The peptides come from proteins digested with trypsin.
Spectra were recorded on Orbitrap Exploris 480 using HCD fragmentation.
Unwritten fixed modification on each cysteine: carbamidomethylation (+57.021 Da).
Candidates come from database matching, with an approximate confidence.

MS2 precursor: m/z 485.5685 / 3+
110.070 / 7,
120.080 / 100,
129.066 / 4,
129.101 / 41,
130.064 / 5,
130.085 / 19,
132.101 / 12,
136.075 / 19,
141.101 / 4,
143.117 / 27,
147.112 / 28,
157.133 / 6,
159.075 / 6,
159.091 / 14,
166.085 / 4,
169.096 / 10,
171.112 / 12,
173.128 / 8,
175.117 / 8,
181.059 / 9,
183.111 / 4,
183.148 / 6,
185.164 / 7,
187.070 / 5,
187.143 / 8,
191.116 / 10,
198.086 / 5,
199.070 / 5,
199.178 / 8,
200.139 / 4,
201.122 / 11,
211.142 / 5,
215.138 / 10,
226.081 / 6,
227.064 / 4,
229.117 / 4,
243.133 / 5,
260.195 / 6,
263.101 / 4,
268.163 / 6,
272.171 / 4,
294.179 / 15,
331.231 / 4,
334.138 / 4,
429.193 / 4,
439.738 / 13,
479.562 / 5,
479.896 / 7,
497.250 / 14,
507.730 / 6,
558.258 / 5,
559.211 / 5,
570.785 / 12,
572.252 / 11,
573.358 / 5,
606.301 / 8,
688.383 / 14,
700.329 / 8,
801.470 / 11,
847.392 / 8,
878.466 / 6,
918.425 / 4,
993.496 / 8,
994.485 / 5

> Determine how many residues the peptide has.
The peptide has 12 residues.

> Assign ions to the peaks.
y1 +K 147.112, y2 +F 294.179, y7 878.466, y7 2+ 439.738, y8 +D 993.496, y8 2+ 497.250, y9 2+ +F 570.785, y10 2+ +A 606.301, y1-H2O 129.101, y1-NH3 130.085, b2-H2O 226.081, b2-NH3 227.064, b5-H2O 559.211, b9-H2O 2+ 507.730, b10-H2O 2+ 572.252, p-H2O 3+ 479.562, internal DA-CO 159.075, internal DA 187.070, internal FD 263.101, internal DAF 334.138, immonium F 120.080, p-H2O 3+ isotope 479.896

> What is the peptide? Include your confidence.
QDAFDAIRDEFK
Match probability: 99%

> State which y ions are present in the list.
y1, y2, y7, y8, y9 and y10.